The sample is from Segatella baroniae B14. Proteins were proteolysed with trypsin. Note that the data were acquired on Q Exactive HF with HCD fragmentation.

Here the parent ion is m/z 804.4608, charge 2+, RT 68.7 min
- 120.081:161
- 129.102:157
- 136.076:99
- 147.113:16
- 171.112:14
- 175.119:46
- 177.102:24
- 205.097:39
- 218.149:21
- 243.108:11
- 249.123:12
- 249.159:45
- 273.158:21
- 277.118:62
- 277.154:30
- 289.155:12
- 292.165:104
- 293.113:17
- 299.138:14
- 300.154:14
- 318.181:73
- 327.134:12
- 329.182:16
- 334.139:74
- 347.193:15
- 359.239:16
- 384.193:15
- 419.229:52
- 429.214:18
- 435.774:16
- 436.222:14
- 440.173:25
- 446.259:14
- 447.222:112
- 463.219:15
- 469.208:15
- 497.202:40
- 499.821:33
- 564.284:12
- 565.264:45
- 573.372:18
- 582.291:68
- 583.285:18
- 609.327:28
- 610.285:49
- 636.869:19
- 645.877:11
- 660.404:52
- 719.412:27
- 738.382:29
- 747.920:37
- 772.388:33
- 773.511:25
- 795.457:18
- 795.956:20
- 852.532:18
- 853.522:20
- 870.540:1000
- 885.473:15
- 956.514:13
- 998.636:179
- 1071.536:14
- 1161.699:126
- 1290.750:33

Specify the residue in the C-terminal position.
Arginine, i.e. R.

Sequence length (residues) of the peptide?
A total of 14 residues.

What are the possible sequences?
1. LGFEYKPISTIALR: 99%

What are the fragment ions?
120.081 is Imm-F | 136.076 is Imm-Y | 171.112 is b2 | 175.119 is y1 | 177.102 is int. GF-CO | 205.097 is int. GF | 249.123 is int. FE-CO | 277.118 is int. FE | 292.165 is int. YK | 293.113 is int. EY | 318.181 is b3 | 334.139 is int. GFE | 359.239 is y3 | 419.229 is a4 | 429.214 is b4-H2O | 435.774 is y8++ | 447.222 is b4 | 497.202 is int. GFEY | 499.821 is y9++ | 573.372 is y5 | 582.291 is a5 | 610.285 is b5 | 636.869 is y11-H2O++ | 645.877 is y11++ | 660.404 is y6 | 719.412 is y12++ | 738.382 is b6 | 747.920 is y13++ | 795.457 is p-H2O++ | 795.956 is p-H2O++ isotope | 852.532 is y8-H2O | 853.522 is y8-NH3 | 870.540 is y8 | 998.636 is y9 | 1161.699 is y10 | 1290.750 is y11
Another precursor seems to contribute: LYYANQSAAATGQDALYYVEAK/3 at m/z 804.06, with 147.113 is y1 | 218.149 is y2 | 277.154 is b2 | 347.193 is y3 | 446.259 is y4 | 609.327 is y5 | 772.388 is y6 | 885.473 is y7 | 956.514 is y8 | 1071.536 is y9